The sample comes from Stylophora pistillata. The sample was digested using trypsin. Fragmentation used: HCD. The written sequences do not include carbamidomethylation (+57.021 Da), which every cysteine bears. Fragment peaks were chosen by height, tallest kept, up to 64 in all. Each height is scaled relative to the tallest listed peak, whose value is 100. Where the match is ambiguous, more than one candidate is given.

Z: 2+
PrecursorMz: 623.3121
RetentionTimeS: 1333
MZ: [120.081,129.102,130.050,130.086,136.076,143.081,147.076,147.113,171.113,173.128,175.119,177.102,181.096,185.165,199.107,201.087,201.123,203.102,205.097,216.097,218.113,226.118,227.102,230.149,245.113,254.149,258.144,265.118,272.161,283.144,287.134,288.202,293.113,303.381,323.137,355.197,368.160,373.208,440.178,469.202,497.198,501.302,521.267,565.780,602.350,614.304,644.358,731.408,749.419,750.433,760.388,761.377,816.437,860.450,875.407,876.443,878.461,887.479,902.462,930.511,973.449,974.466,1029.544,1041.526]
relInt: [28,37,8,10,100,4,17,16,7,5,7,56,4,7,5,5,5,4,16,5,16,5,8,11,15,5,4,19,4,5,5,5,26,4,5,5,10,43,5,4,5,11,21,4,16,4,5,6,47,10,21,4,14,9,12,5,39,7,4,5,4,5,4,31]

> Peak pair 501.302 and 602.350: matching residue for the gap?
The distance between the peaks is 101.048, which fits the residue mass of threonine (T), 101.048.

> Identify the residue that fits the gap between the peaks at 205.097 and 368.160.
The two peaks differ by 163.063; this matches tyrosine (Y), residue mass 163.063.

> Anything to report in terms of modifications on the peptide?
None to report.

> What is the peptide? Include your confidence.
GFYEFTKPEK (confidence 0.99)

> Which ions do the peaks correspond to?
m/z 136.076: immonium Y
m/z 177.102: a2
m/z 749.419: y6
m/z 373.208: y3
m/z 878.461: y7
m/z 129.102: y1-H2O
m/z 1041.526: y8
m/z 120.081: immonium F
m/z 293.113: int YE
m/z 521.267: y8++
m/z 265.118: int YE-CO
m/z 602.350: y5
m/z 147.113: y1
m/z 205.097: b2
m/z 230.149: int TK
m/z 501.302: y4
m/z 130.086: y1-NH3
m/z 368.160: b3
m/z 860.450: y7-H2O
m/z 227.102: int PE
m/z 731.408: y6-H2O
m/z 497.198: b4
m/z 199.107: int PE-CO
m/z 355.197: y3-H2O
m/z 614.304: parent-H2O++
m/z 258.144: y2-H2O

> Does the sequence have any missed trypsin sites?
The peptide contains none.

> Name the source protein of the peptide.
VWFA domain-containing protein (AWC38_SpisGene10863, A0A2B4S667), residues 480 to 489.